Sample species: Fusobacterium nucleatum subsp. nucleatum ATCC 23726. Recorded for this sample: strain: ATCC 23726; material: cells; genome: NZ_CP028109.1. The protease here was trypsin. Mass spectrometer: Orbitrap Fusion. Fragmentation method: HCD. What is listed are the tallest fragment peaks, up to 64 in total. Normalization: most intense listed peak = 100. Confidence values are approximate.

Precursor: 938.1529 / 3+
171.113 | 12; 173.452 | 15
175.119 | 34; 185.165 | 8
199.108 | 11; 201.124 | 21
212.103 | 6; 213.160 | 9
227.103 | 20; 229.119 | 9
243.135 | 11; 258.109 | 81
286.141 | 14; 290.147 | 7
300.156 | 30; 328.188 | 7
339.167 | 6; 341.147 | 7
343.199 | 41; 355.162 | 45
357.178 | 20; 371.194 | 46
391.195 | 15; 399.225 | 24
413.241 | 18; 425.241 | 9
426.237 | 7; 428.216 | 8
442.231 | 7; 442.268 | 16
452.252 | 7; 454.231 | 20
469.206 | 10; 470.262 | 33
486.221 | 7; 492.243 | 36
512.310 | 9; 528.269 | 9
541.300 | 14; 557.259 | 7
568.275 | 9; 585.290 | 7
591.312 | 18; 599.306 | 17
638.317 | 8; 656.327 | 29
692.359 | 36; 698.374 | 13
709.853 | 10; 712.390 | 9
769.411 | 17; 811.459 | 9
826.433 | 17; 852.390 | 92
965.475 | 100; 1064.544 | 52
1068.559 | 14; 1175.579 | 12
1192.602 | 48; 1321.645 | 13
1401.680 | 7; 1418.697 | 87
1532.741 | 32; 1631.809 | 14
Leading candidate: AADIVADIGLEIVNPEQVIC(cam)TVTTDR [0.99]
Error: +1.6 ppm; Explained intensity: 90%; Backbone bonds with an ion: 22 of 25; Protein match: DNA-directed RNA polymerase subunit alpha (rpoA, Q8RE44); Position in protein: 111-136; Protein's organism: Fusobacterium nucleatum; Order taken from the database: A1-D3, L10-E11
Peak identities:
171.113 | 12 = internal VA; 173.452 | 15 = none
175.119 | 34 = y1; 185.165 | 8 = internal IV-CO
199.108 | 11 = internal PE-CO; 201.124 | 21 = internal TV
212.103 | 6 = internal NP; 213.160 | 9 = internal IV
227.103 | 20 = internal PE; 229.119 | 9 = internal DI
243.135 | 11 = internal LE; 258.109 | 81 = b3
286.141 | 14 = internal VAD; 290.147 | 7 = y2
300.156 | 30 = internal ADI; 328.188 | 7 = internal DIV
339.167 | 6 = internal EQV-H2O; 341.147 | 7 = internal NPE
343.199 | 41 = a4; 355.162 | 45 = internal PEQ
357.178 | 20 = internal EQV; 371.194 | 46 = b4
391.195 | 15 = y3; 399.225 | 24 = internal ADIV
413.241 | 18 = internal IGLE; 425.241 | 9 = none
426.237 | 7 = none; 428.216 | 8 = none
442.231 | 7 = none; 442.268 | 16 = a5
452.252 | 7 = b5-H2O; 454.231 | 20 = internal PEQV
469.206 | 10 = internal NPEQ; 470.262 | 33 = b5
486.221 | 7 = none; 492.243 | 36 = y4
512.310 | 9 = none; 528.269 | 9 = none
541.300 | 14 = b6; 557.259 | 7 = none
568.275 | 9 = none; 585.290 | 7 = none
591.312 | 18 = y5; 599.306 | 17 = none
638.317 | 8 = b7-H2O; 656.327 | 29 = b7
692.359 | 36 = y6; 698.374 | 13 = none
709.853 | 10 = y12^2; 712.390 | 9 = none
769.411 | 17 = b8; 811.459 | 9 = none
826.433 | 17 = b9; 852.390 | 92 = y7
965.475 | 100 = y8; 1064.544 | 52 = y9
1068.559 | 14 = b11; 1175.579 | 12 = y10-NH3
1192.602 | 48 = y10; 1321.645 | 13 = y11
1401.680 | 7 = y12-NH3; 1418.697 | 87 = y12
1532.741 | 32 = y13; 1631.809 | 14 = y14